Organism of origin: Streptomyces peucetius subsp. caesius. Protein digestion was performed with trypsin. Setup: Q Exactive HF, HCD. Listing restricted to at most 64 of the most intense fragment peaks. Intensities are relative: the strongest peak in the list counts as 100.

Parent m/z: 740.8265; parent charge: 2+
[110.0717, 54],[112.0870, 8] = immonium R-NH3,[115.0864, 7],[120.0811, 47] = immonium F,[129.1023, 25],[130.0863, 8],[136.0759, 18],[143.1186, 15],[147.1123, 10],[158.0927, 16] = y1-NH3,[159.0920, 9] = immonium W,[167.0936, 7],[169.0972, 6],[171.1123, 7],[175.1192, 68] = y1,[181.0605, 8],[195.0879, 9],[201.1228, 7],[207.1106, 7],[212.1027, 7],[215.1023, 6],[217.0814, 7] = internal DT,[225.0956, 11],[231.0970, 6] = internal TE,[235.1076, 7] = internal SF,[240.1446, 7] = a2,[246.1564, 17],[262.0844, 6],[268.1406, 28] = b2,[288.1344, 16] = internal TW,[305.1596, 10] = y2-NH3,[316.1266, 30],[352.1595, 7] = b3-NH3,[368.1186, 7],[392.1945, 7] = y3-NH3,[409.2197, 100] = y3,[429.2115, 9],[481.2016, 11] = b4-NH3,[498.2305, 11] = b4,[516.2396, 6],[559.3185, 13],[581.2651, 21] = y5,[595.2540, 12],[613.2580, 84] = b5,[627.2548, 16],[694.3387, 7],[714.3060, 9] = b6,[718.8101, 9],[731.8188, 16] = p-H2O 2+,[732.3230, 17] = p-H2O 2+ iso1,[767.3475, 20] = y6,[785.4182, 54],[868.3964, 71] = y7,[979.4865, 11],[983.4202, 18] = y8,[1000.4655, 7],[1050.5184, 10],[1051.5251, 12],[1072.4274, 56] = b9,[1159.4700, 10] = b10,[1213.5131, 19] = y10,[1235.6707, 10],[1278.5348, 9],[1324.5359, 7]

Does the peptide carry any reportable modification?
Yes. Modification list: cyclisation to pyroglutamate on the N-terminus.

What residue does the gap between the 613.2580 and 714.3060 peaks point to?
Gap of 101.0480 observed, consistent with residue mass 101.0477 for threonine (T).

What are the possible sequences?
1. [Gln->pyro-Glu]-QRTEDTWGDSFR [near certain]

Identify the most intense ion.
m/z 409.2197: y3, the last 3 residues (SFR), charge 1+.

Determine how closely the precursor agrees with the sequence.
The computed m/z is 740.8262; the error is therefore +0.4 ppm.

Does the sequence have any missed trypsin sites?
Yes: after R2 (1 in all).

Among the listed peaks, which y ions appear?
y1, y3, y5, y6, y7, y8 and y10.